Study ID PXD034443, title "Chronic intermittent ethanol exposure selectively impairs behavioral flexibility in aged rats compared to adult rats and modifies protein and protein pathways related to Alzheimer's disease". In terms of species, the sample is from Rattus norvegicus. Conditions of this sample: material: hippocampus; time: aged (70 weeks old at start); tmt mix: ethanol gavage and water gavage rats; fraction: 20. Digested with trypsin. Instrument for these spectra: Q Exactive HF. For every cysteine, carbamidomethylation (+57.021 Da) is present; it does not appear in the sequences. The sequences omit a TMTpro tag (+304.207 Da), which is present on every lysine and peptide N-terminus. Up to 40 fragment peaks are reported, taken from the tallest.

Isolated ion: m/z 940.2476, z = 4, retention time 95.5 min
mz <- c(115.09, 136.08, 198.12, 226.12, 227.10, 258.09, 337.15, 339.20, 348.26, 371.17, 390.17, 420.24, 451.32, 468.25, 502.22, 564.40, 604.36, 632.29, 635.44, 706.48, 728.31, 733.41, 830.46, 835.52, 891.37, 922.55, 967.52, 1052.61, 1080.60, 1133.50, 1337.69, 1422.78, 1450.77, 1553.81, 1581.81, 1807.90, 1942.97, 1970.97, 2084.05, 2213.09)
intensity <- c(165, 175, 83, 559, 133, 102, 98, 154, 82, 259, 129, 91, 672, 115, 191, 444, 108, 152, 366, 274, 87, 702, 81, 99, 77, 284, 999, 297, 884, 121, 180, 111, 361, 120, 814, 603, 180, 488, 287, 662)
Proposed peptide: DIAEPHIPCLMPEYLEPQIEGVSEAALK, 0.99
Elemental formula: C156[13C]14H271N35[15N]4O51S2; Error: +0.2 ppm; Backbone bonds with an ion: 19 of 27; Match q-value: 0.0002; Protein: Small ribosomal subunit protein mS39 (Ptcd3, A0A8I6ANU2); Residues: 156-183; Residues the ladder does not order: I2-A3, P8-C9, P12-E13, P17-V22
Fragment matches:
| m/z | ion |
|---|---|
| 451.32 | y1 |
| 564.40 | y2 |
| 635.44 | y3 |
| 706.48 | y4 |
| 835.52 | y5 |
| 922.55 | y6 |
| 420.24 | b1 |
| 604.36 | b3 |
| 733.41 | b4 |
| 830.46 | b5 |
| 967.52 | b6 |
| 1080.60 | b7 |
| 1337.69 | b9 |
| 1450.77 | b10 |
| 1581.81 | b11 |
| 1807.90 | b13 |
| 1970.97 | b14 |
| 2084.05 | b15 |
| 2213.09 | b16 |
| 1052.61 | a7 |
| 1422.78 | a10 |
| 1553.81 | a11 |
| 1942.97 | a14 |
| 198.12 | int(PQ-CO) |
| 226.12 | int(PQ) |
| 227.10 | int(EP) |
| 258.09 | int(PC) |
| 339.20 | int(PQI) |
| 371.17 | int(IPC) |
| 390.17 | int(PEY) |
| 468.25 | int(LEPQ) |
| 502.22 | int(PCLM) |
| 632.29 | int(PEYLE) |
| 728.31 | int(PCLMPE) |
| 136.08 | imm(Y) |